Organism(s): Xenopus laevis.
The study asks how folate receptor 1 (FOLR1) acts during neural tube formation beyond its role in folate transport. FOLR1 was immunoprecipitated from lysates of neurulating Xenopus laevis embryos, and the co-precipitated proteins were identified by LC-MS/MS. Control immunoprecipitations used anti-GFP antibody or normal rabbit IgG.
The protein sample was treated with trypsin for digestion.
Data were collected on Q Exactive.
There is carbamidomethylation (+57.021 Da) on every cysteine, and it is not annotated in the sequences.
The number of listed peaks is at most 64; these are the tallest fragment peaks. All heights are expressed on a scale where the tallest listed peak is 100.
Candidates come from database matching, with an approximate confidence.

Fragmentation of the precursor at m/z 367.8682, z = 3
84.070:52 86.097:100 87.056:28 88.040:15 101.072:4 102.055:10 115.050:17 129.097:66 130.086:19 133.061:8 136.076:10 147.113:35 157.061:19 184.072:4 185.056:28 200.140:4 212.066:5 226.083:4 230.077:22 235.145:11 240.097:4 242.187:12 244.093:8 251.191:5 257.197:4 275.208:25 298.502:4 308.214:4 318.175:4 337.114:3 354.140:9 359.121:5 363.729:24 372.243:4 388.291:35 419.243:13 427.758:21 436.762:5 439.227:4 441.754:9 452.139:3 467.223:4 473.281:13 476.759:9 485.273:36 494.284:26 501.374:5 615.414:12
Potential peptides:
* NN[Deamidated]EQNILKK | likely
* N[Deamidated]NEQNILKK | unlikely
The fragments leave the site open.
Ions assigned for the first candidate: {"86.097": "immonium L/I", "485.273": "y8-18^2+", "147.113": "y1", "388.291": "y3", "87.056": "a1", "494.284": "y8^2+", "275.208": "y2", "363.729": "y6-17^2+", "230.077": "b2", "427.758": "y7-18^2+", "130.086": "y1-17", "615.414": "y5", "242.187": "int LK", "102.055": "immonium E", "501.374": "y4", "436.762": "y7^2+", "212.066": "b2-18", "251.191": "y4^2+", "359.121": "b3", "101.072": "immonium Q", "308.214": "y5^2+", "372.243": "y6^2+", "257.197": "y2-18"}